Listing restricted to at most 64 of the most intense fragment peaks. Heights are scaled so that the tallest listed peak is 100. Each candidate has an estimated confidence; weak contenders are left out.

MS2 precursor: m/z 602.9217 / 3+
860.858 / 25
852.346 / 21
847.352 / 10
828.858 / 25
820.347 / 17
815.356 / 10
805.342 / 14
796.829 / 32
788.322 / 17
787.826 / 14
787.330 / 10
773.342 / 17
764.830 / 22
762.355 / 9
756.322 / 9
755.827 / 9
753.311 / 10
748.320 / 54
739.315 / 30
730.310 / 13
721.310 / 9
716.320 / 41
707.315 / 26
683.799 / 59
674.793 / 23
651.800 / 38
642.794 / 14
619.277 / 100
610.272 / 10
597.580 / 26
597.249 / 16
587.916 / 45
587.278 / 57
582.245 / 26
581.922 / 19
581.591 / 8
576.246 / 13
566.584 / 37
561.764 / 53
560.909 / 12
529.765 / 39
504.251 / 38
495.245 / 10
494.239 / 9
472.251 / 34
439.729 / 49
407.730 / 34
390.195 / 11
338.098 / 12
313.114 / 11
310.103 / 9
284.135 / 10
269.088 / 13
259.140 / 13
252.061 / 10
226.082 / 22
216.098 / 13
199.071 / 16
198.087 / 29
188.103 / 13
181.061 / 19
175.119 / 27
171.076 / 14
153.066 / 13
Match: NTNE[Dehydrated]EDDEVREAM[Oxidation]TR (prob. 35%) or NT[Dehydrated]NEEDDEVREAM[Oxidation]TR (prob. 30%) or NTNEE[Dehydrated]DDEVREAM[Oxidation]TR (prob. 15%) or NTNEED[Dehydrated]DEVREAM[Oxidation]TR (prob. 5%)
These differ only in where the modification sits.
Neutral mass: 1805.743 Da
What each peak is (first sequence): 175.119 is y1; 188.103 is a2; 198.087 is b2-H2O; 199.071 is b2-NH3; 216.098 is b2; 259.140 is y2-NH3; 313.114 is b3-NH3; 390.195 is y6^2; 407.730 is y7-CH4SO^2; 439.729 is y7^2; 472.251 is y8-CH4SO^2; 494.239 is y4; 495.245 is y8-H2O^2; 504.251 is y8^2; 529.765 is y9-CH4SO^2; 561.764 is y9^2; 581.591 is precursor-CH4SO^3; 587.278 is y10-CH4SO^2; 597.249 is precursor-NH3^3; 597.580 is precursor-NH3^3 iso1; 610.272 is y10-H2O^2; 619.277 is y10^2; 651.800 is y11-CH4SO^2; 674.793 is y11-H2O^2; 683.799 is y11^2; 707.315 is y12-CH4SO^2; 730.310 is y12-H2O^2; 739.315 is y12^2; 762.355 is y6-NH3; 787.330 is y13-H2O^2; 787.826 is y13-NH3^2; 788.322 is y13-NH3^2 iso1

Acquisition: Organism: Homo sapiens. The sample was digested using trypsin. Data acquired on Orbitrap Exploris 480. Charge deconvolution was applied to those fragments whose charge was readable.